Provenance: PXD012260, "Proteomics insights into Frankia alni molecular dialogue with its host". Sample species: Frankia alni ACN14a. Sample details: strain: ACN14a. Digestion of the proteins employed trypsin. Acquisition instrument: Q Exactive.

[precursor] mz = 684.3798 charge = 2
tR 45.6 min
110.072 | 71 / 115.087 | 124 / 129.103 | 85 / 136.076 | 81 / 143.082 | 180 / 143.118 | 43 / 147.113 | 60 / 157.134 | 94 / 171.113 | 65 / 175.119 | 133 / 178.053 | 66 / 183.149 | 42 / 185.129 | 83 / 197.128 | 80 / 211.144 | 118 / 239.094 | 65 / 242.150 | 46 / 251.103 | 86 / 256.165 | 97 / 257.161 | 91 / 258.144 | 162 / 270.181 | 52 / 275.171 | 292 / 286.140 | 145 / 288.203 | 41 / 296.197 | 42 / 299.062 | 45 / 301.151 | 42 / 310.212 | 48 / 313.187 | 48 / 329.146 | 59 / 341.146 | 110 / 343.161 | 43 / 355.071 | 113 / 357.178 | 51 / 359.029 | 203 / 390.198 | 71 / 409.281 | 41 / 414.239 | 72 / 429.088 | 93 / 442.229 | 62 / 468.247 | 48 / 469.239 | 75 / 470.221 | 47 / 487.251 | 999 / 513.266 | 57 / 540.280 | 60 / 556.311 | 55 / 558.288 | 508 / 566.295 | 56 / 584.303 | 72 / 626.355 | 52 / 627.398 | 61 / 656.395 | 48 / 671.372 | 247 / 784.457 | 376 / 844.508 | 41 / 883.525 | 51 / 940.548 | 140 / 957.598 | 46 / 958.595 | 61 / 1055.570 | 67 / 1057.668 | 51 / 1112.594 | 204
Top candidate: AALGDGVLLAPDQK [99%]
Monoisotopic mass: 1366.7456 Da
Error: -0.4 ppm
Intensity explained: 71%
Cleavages seen: 12 of 13
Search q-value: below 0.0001
Precursor neutral mass: 1366.745 Da
Ions assigned:
* 487.251 = y4
* 558.288 = y5
* 784.457 = y7
* 275.171 = y2
* 671.372 = y6
* 1112.594 = y11
* 143.082 = b2
* 258.144 = y2-NH3
* 286.140 = int LGD
* 940.548 = y9
* 115.087 = a2
* 341.146 = int PDQ
* 256.165 = b3
* 157.134 = int AL-CO
* 257.161 = y2-H2O
* 129.103 = y1-H2O
* 185.129 = int AL
* 469.239 = y4-H2O
* 584.303 = b7
* 390.198 = y3
* 1055.570 = y10
* 171.113 = int LG
* 540.280 = y5-H2O
* 147.113 = y1
* 329.146 = int GDGV
* 566.295 = b7-H2O
* 556.311 = a7
* 270.181 = int GVL
* 883.525 = y8
* 357.178 = int ALGD
* 313.187 = b4
* 470.221 = y4-NH3
* 242.150 = int ALG
* 343.161 = int LGDG
* 143.118 = int LG-CO